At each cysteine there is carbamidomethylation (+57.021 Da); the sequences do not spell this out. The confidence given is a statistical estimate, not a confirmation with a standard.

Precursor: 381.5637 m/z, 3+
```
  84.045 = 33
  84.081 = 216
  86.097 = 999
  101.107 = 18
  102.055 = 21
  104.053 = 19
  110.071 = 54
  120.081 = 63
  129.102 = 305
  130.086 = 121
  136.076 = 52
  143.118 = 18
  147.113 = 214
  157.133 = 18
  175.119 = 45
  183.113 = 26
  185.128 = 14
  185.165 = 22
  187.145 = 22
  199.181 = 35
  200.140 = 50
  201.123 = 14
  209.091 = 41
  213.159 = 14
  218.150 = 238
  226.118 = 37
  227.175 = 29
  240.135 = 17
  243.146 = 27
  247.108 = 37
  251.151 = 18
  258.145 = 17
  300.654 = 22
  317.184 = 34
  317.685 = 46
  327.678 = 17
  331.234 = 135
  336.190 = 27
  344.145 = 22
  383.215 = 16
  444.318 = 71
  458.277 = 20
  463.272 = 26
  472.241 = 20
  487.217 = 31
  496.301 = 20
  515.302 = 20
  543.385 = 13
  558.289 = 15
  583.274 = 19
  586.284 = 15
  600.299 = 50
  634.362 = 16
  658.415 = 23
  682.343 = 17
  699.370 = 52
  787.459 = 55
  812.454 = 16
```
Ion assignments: [(147.113, "y1"), (218.150, "y2"), (331.234, "y3"), (444.318, "y4"), (543.385, "y5"), (658.415, "y6"), (787.459, "y7"), (458.277, "y8++"), (515.302, "y9++"), (600.299, "b5"), (300.654, "b5++"), (699.370, "b6"), (812.454, "b7"), (463.272, "b8++"), (129.102, "y1-H2O"), (130.086, "y1-NH3"), (201.123, "y2-NH3"), (583.274, "b5-NH3"), (682.343, "b6-NH3"), (200.140, "a2"), (157.133, "int(IA-CO)"), (185.128, "int(IA)"), (185.165, "int(VI-CO)"), (199.181, "int(II-CO)"), (213.159, "int(VI)"), (227.175, "int(II)"), (240.135, "int(KE-H2O)"), (243.146, "int(NK)"), (258.145, "int(KE)"), (344.145, "int(EDV)"), (472.241, "int(KEDV)"), (487.217, "int(NKED)"), (84.045, "imm E-H2O"), (84.081, "imm K-NH3"), (86.097, "imm L/I"), (101.107, "imm K"), (102.055, "imm E")]
Top candidate: LNKEDVIIAK (99%)
Modified residues: none; Calculated monoisotopic mass: 1141.6707 Da; Mass error: -1.2 ppm; Cleavages seen: 9 of 9; Protein match: Protein disulfide-isomerase (pdi-3, G5ED07); Residues: 409-418; Measured neutral mass: 1141.669 Da

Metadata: This sample is of Caenorhabditis elegans origin. Young adult worms sonicated in PTS buffer; biotinylated proteins enriched on streptavidin agarose; reduced, alkylated, trypsin digested, detergent removed, C18 desalted. Cleaved with trypsin. Fragmentation: HCD; instrument: Q Exactive HF.